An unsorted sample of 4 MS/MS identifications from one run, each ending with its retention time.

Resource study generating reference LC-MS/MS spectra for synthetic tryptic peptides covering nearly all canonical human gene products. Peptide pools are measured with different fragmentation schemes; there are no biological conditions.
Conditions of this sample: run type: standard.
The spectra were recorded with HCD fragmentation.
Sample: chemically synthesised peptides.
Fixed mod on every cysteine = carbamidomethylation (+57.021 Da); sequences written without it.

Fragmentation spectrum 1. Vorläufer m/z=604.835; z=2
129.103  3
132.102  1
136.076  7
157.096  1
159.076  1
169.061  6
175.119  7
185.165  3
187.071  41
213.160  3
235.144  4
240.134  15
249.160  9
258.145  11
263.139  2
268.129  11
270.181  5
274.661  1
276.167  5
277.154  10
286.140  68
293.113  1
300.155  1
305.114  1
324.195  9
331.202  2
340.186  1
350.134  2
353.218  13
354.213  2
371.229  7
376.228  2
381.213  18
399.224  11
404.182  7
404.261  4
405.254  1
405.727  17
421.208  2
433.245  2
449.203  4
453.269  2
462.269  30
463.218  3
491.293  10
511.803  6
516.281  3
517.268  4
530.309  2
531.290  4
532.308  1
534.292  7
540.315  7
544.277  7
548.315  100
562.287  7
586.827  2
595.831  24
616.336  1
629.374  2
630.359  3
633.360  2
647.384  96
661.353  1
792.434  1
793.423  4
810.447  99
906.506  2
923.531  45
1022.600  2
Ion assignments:
y1 +R	175.119
y2 +T	276.167
y3 +K	404.261
y4 +S	491.293
y5 +G	548.315
y5++	274.661
y6 +V	647.384
y6++	324.195
y7 +Y	810.447
y7++	405.727
y8 +L	923.531
y8++	462.269
y9 +V	1022.600
y9++	511.803
y10++ +G	540.315
b2 +EG	187.071
b3 +V	286.140
b4 +L	399.224
b5 +Y	562.287
b6 +V	661.353
y5-H2O	530.309
y5-NH3	531.290
y6-H2O	629.374
y6-NH3	630.359
y7-H2O	792.434
y7-NH3	793.423
y8-NH3	906.506
y8-H2O++	453.269
b2-H2O	169.061
b3-H2O	268.129
b4-H2O	381.213
b5-H2O	544.277
a2	159.076
a3	258.145
a4	371.229
a5	534.292
a6	633.360
prec-H2O++	595.831
internal GV-CO	129.103
internal GV	157.096
internal VL-CO	185.165
internal VL	213.160
internal YV-CO	235.144
internal LY-CO	249.160
internal YV	263.139
internal GVL	270.181
internal LY	277.154
internal GVLY	433.245
immonium Y	136.076
Likeliest peptide: EGVLYVGSKTR (confident, 99%)
Eluted at 23.5 min

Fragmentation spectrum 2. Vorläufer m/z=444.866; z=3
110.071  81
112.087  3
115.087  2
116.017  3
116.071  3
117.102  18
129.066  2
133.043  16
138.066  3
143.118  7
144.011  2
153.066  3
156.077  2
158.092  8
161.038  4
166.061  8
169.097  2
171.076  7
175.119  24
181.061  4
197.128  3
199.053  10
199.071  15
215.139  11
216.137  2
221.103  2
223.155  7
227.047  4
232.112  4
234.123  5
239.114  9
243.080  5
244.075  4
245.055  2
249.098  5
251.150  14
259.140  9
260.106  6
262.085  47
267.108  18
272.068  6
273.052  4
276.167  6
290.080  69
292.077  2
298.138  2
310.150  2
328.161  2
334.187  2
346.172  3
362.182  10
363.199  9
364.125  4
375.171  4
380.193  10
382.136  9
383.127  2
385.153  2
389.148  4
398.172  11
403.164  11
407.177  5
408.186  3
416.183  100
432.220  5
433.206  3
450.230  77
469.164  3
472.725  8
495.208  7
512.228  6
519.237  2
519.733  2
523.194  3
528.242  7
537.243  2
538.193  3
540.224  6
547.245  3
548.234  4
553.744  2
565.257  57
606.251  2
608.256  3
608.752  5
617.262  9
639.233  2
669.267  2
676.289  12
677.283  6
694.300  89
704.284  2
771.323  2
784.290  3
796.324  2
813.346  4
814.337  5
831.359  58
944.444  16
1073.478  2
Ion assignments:
y1 +R	175.119
y2 +T	276.167
y3 +S	363.199
y4 +S	450.230
y5 +D	565.257
y6 +E	694.300
y7 +H	831.359
y7++	416.183
y8 +I	944.444
y8++	472.725
y9 +E	1073.478
y9++	537.243
y10++ +C	617.262
b2 +VC	260.106
b3 +E	389.148
y1-NH3	158.092
y2-NH3	259.140
y3-NH3	346.172
y4-H2O	432.220
y4-NH3	433.206
y5-H2O	547.245
y5-NH3	548.234
y6-H2O	676.289
y7-H2O	813.346
y7-NH3	814.337
y7-H2O++	407.177
y9-H2O++	528.242
y10-H2O++	608.256
y10-NH3++	608.752
a2	232.112
internal IH-CO	223.155
internal HE-CO	239.114
internal HE-H2O	249.098
internal IH	251.150
internal CE-CO	262.085
internal HE	267.108
internal CE-H2O	272.068
internal CE	290.080
internal EIH-H2O	362.182
internal HED-H2O	364.125
internal EIH	380.193
internal HED	382.136
internal CEI-H2O	385.153
internal CEI	403.164
internal HEDS	469.164
internal CEIH	540.224
immonium H	110.071
immonium R-NH3	112.087
immonium C(cam)	133.043
Likeliest peptide: VCEIHEDSSTR (confident, 99%)
Eluted at 13.7 min

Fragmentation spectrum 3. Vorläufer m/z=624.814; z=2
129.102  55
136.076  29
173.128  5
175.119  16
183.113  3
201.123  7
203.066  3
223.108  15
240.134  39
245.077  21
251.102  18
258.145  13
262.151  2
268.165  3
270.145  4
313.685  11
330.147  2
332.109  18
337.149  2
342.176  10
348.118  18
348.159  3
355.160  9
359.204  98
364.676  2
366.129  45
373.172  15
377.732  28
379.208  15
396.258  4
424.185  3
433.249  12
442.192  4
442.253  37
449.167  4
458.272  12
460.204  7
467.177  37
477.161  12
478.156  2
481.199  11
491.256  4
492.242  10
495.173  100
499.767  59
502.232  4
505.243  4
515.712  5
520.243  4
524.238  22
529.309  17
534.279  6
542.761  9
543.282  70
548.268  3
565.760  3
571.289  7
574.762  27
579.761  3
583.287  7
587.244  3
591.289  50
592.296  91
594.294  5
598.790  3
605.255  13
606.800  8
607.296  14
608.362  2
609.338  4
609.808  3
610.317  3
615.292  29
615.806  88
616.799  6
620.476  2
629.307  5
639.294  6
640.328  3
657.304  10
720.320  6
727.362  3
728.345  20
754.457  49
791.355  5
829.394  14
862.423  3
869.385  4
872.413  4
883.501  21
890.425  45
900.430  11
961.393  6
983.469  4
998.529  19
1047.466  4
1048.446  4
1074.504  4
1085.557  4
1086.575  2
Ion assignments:
y1 +R	175.119
y2 +S	262.151
y3 +P	359.204
y4 +V	458.272
y5 +A	529.309
y6++ +P	313.685
y7 +K	754.457
y7++	377.732
y8 +E	883.501
y8++	442.253
y9 +D	998.529
y9++	499.767
y10 +S	1085.557
y10++	543.282
b2 +YS	251.102
b3 +D	366.129
b4 +E	495.173
b6 +KP	720.320
b7 +A	791.355
b8 +V	890.425
b10 +PS	1074.504
y3-NH3	342.176
y6-NH3	609.338
y8-H2O++	433.249
y9-NH3++	491.256
y10-H2O++	534.279
b3-H2O	348.118
b4-H2O	477.161
b5-H2O	605.255
b8-H2O	872.413
a2	223.108
a4	467.177
prec-H2O++	615.806
internal SD	203.066
internal EK-H2O	240.134
internal DE	245.077
internal EK	258.145
internal PAV	268.165
internal SDE	332.109
internal DEK-H2O	355.160
internal DEK	373.172
internal KPAV	396.258
internal SDEK	460.204
immonium Y	136.076
Likeliest peptide: YSDEKPAVPSR (confident, 99%)
Eluted at 16.8 min

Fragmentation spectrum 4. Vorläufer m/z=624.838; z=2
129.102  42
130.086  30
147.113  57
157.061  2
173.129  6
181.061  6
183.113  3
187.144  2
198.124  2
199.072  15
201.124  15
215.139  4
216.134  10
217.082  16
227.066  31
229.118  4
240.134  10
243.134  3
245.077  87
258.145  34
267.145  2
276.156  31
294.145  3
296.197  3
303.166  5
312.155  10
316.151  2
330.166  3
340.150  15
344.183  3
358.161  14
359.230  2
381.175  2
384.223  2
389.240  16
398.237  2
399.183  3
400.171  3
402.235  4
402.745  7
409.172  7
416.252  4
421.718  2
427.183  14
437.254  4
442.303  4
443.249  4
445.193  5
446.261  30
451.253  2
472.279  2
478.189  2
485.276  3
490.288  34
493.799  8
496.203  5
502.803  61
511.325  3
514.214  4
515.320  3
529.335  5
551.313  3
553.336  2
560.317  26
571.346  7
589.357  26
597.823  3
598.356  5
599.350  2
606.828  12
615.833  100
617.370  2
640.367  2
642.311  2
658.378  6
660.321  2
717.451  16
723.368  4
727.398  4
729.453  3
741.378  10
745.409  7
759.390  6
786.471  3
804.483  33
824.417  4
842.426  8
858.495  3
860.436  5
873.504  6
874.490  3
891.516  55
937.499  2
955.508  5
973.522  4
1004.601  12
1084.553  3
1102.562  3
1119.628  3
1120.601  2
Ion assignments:
y1 +K	147.113
y2 +E	276.156
y3 +L	389.240
y4 +T	490.288
y5 +V	589.357
y6 +K	717.451
y6++	359.230
y7 +S	804.483
y7++	402.745
y8 +S	891.516
y8++	446.261
y9 +L	1004.601
y9++	502.803
y10 +D	1119.628
y10++	560.317
b2 +ED	245.077
b3 +L	358.161
b4 +S	445.193
b6 +SK	660.321
b7 +V	759.390
b8 +T	860.436
b9 +L	973.522
b10 +E	1102.562
y1-H2O	129.102
y1-NH3	130.086
y2-H2O	258.145
y4-H2O	472.279
y5-H2O	571.346
y7-H2O	786.471
y8-H2O	873.504
y8-NH3	874.490
y8-H2O++	437.254
y9-H2O++	493.799
y10-H2O++	551.313
b2-H2O	227.066
b3-H2O	340.150
b4-H2O	427.183
b5-H2O	514.214
b6-H2O	642.311
b7-H2O	741.378
b8-H2O	842.426
b8-H2O++	421.718
b9-H2O	955.508
b10-H2O	1084.553
a2	217.082
a3	330.166
prec-H2O++	615.833
internal LS-CO	173.129
internal LS-H2O	183.113
internal TL-CO	187.144
internal SK-H2O	198.124
internal LS	201.124
internal TL	215.139
internal SK	216.134
internal DL	229.118
internal LE	243.134
internal SSK	303.166
internal DLS	316.151
internal TLE	344.183
internal SSKV	402.235
internal LSSK	416.252
internal KVTL	442.303
internal VTLE	443.249
Likeliest peptide: EDLSSKVTLEK (confident, 99%)
Eluted at 24.9 min